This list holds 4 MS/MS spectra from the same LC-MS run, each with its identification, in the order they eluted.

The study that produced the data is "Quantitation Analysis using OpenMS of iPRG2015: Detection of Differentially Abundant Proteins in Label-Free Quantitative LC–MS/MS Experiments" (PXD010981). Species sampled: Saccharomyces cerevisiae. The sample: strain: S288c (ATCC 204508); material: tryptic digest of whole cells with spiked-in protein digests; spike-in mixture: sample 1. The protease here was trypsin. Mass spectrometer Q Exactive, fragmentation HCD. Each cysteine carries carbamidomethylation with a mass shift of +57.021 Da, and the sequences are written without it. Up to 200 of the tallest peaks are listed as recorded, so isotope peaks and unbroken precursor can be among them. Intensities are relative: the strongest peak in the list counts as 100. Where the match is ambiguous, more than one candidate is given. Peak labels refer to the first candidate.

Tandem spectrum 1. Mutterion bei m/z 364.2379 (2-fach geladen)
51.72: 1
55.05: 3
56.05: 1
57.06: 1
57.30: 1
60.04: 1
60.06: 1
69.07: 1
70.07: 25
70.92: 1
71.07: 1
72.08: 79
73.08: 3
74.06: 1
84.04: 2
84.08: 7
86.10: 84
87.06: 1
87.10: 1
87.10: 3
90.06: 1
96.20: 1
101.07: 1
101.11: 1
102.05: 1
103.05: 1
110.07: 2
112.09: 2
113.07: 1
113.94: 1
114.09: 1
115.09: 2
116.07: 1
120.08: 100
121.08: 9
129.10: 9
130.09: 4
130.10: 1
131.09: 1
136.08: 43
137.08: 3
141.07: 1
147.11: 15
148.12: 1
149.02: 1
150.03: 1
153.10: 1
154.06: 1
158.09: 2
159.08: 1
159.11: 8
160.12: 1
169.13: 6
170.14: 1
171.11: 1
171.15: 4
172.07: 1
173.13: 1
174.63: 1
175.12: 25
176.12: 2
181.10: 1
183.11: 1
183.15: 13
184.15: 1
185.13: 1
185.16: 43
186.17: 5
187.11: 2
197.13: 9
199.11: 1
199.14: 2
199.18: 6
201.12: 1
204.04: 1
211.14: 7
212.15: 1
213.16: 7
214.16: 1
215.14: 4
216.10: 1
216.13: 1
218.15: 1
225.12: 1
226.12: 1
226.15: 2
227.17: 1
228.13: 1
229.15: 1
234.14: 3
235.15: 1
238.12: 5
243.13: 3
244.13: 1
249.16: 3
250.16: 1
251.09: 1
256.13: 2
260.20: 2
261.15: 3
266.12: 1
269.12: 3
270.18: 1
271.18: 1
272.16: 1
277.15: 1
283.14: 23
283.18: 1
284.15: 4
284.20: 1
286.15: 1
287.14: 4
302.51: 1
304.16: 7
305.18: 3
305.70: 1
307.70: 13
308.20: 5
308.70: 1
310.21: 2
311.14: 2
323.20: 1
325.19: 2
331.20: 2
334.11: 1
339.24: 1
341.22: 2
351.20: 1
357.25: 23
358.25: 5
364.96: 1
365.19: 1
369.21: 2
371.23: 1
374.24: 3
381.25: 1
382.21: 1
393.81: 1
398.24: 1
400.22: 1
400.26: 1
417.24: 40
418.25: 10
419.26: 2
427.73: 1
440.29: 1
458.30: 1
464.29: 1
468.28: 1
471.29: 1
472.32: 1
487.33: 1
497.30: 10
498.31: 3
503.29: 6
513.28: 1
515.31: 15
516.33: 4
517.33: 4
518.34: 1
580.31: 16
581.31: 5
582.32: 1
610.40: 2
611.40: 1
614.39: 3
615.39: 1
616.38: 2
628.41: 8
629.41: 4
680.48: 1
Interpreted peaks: 147.11: y1 +K, 260.20: y2 +I, 357.25: y3 +P, 458.30: y4 +T, 515.31: y5 +G, 628.41: y6 +L, 213.16: b2 +VL, 270.18: b3 +G, 371.23: b4 +T, 468.28: b5 +P, 129.10: y1-H2O, 130.09: y1-NH3, 339.24: y3-H2O, 440.29: y4-H2O, 497.30: y5-H2O, 249.16: y5-H2O^2, 610.40: y6-H2O, 305.70: y6-H2O^2, 185.16: a2, 141.07: GT-H2O internal, 159.08: GT internal, 171.11: LG internal, 181.10: TP-H2O internal, 183.15: PI-CO internal, 199.11: TP internal, 211.14: PI internal, 238.12: GTP-H2O internal, 256.13: GTP internal, 272.16: LGT internal, 369.21: LGTP internal, 70.07: imm(P), 72.08: imm(V), 74.06: imm(T), 84.08: imm(K-NH3), 86.10: imm(L/I), 101.11: imm(K), 71.07: imm(P)+i, 73.08: imm(V)+i, 87.10: imm(L/I)+i, 148.12: y1+i, 184.15: PI-CO internal+i, 186.17: a2+i, 212.15: PI internal+i, 214.16: b2+i, 358.25: y3+i, 611.40: y6-H2O+i, 629.41: y6+i
Assignment: VLGTPIK
Estimated probability: 0.99
Monoisotopic mass: 726.4640 Da
Explained intensity: 46%
Cleavages seen: 6 of 6
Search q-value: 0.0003

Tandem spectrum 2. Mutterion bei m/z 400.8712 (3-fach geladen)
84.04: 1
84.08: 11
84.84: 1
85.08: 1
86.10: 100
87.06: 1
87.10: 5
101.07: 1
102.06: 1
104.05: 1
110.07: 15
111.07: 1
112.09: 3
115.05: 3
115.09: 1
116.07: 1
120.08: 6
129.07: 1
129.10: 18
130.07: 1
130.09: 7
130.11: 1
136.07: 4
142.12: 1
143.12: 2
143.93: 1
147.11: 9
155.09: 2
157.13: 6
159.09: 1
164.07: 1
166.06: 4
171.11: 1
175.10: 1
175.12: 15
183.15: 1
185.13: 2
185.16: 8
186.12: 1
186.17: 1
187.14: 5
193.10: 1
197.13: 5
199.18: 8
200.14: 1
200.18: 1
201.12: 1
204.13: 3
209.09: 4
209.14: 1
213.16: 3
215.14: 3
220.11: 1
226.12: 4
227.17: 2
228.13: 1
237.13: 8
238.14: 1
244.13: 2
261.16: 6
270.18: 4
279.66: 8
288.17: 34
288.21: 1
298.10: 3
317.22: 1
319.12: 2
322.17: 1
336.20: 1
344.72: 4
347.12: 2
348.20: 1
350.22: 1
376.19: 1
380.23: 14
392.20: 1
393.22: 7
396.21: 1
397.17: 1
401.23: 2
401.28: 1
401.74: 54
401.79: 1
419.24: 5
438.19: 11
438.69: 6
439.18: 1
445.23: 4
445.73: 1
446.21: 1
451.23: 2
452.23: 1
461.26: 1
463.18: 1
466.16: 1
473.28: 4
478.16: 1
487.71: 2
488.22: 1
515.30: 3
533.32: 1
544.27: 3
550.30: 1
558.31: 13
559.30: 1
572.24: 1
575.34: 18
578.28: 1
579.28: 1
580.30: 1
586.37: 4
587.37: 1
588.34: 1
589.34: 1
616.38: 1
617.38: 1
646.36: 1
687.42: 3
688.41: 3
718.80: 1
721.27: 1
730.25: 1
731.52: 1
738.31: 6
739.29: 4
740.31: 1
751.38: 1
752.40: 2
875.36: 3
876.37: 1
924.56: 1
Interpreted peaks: 147.11: y1 +K, 261.16: y2 +N, 392.20: y3 +M, 578.28: y4 +W, 738.31: y5 +C, 875.36: y6 +H, 438.19: y6^2, 487.71: y7^2 +V, 544.27: y8^2 +I, 227.17: b2 +II, 129.10: y1-H2O, 130.09: y1-NH3, 244.13: y2-NH3, 721.27: y5-NH3, 396.21: b6-H2O^2, 199.18: a2, 350.22: IVH internal, 397.17: VHC internal, 84.08: imm(K-NH3), 86.10: imm(L/I), 87.06: imm(N), 104.05: imm(M), 110.07: imm(H), 159.09: imm(W), 85.08: imm(K-NH3)+i, 87.10: imm(L/I)+i, 111.07: imm(H)+i, 130.11: y1-H2O+i, 200.18: a2+i, 438.69: y6^2+i, 488.22: y7^2+i, 579.28: y4+i, 876.37: y6+i
Assignment: IIVHCWMNK
Estimated probability: 0.99
Monoisotopic mass: 1199.5944 Da
Explained intensity: 40%
Cleavages seen: 8 of 8
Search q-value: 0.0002
Protein: Cell division control protein 73 (CDC73, Q06697)

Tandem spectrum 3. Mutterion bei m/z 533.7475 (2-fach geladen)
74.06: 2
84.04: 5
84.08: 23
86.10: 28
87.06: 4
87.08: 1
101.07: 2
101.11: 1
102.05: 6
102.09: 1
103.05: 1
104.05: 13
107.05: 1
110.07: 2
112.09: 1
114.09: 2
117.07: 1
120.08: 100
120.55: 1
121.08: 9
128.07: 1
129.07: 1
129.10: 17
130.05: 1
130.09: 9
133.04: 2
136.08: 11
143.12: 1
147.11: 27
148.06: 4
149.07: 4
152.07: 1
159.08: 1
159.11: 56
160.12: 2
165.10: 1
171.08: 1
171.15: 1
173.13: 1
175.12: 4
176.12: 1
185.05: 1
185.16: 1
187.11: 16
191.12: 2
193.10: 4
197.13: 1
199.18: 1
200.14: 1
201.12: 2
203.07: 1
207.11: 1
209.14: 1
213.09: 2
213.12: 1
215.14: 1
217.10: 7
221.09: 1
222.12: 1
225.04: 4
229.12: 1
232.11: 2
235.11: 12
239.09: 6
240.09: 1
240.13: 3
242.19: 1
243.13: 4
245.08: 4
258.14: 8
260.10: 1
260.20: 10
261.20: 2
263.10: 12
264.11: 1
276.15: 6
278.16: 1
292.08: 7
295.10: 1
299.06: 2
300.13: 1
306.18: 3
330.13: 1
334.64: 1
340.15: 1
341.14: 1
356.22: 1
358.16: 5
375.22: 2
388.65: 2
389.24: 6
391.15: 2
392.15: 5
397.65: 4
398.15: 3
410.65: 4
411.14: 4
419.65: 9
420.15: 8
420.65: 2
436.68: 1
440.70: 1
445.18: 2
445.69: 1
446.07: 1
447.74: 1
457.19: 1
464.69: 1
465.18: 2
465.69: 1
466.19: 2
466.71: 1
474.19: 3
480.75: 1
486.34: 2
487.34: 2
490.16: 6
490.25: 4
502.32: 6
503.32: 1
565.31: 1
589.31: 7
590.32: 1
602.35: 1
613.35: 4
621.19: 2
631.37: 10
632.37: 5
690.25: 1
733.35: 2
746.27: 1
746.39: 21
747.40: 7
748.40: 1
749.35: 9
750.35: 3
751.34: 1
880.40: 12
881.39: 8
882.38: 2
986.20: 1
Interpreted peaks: 147.11: y1 +K, 260.20: y2 +I, 375.22: y3 +D, 490.25: y4 +D, 589.31: y5 +V, 749.35: y6 +C, 880.40: y7 +M, 440.70: y7^2, 187.11: b2 +SV, 129.10: y1-H2O, 130.09: y1-NH3, 242.19: y2-H2O, 300.13: b3-H2O, 159.11: a2, 330.13: VDD internal, 391.15: VMC internal, 490.16: CVDD internal, 84.08: imm(K-NH3), 86.10: imm(L/I), 101.11: imm(K), 104.05: imm(M), 133.04: imm(C(cam)), 160.12: a2+i, 261.20: y2+i, 590.32: y5+i, 750.35: y6+i
Assignment: SVMCVDDIK
Estimated probability: 0.99
Monoisotopic mass: 1065.4835 Da
Explained intensity: 37%
Cleavages seen: 7 of 8
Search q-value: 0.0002
Protein: Protein CFT1 (CFT1, Q06632)

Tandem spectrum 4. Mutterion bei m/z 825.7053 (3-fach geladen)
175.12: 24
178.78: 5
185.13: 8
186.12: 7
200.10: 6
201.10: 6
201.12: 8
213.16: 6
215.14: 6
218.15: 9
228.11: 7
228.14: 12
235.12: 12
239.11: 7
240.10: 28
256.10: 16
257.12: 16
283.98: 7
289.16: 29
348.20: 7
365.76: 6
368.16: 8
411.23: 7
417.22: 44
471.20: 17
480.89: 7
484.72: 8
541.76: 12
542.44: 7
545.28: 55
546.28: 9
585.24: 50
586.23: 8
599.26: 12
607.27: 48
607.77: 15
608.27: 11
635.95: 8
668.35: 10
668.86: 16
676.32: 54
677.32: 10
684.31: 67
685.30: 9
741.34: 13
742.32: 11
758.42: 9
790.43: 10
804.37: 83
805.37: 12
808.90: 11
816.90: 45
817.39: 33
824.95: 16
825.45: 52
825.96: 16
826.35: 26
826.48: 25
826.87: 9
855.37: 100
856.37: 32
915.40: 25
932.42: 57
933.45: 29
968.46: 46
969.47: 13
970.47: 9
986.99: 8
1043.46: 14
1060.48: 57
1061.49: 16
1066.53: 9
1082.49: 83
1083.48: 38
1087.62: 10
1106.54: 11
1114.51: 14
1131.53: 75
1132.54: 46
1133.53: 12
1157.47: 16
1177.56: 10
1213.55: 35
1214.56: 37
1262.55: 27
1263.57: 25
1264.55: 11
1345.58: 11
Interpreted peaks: 175.12: y1 +R, 289.16: y2 +N, 417.22: y3 +Q, 545.28: y4 +Q, 676.32: y5 +M, 804.37: y6 +Q, 932.42: y7 +Q, 1060.48: y8 +Q, 1131.53: y9 +A, 1262.55: y10 +M, 471.20: b4, 585.24: b5 +N, 684.31: b6 +V, 741.34: b7 +G, 855.37: b8 +N, 968.46: b9 +I, 484.72: b9^2, 1082.49: b10 +N, 541.76: b10^2, 1213.55: b11 +M, 607.27: b11^2, 915.40: y7-NH3, 1043.46: y8-NH3, 1114.51: y9-NH3, 200.10: AQ internal, 228.14: NI internal, 257.12: QQ internal, 546.28: y4+i, 607.77: b11^2+i, 608.27: b11^2+2i, 677.32: y5+i, 805.37: y6+i, 856.37: b8+i, 969.47: b9+i, 970.47: b9+2i, 1132.54: y9+i, 1214.56: b11+i
Assignment: (+42.01)-SGFHNVGNINMMAQQQMQQNR
Estimated probability: 0.99
Monoisotopic mass: 2474.1002 Da
Explained intensity: 64%
Cleavages seen: 17 of 20
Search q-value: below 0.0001
Protein: mRNA export factor MEX67 (MEX67, Q99257)